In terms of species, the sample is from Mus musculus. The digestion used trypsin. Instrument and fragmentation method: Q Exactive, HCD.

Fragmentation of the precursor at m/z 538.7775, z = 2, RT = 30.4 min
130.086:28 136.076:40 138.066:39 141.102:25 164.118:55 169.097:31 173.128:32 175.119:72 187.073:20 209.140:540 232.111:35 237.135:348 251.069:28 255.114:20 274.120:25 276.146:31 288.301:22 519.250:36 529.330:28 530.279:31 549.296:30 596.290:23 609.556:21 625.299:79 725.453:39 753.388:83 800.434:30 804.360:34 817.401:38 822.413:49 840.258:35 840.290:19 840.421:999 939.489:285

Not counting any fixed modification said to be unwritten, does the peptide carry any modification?
None to report.

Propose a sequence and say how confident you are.
1. HVSGFSSSLR (very strong, 99%)

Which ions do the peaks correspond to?
175.119 [y1], 209.140 [a2], 237.135 [b2], 549.296 [y5], 753.388 [y7], 822.413 [y8-H2O], 840.421 [y8], 939.489 [y9]

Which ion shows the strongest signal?
It is y8 at m/z 840.421: the last 8 residues (SGFSSSLR), charge 1+.

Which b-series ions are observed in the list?
b2.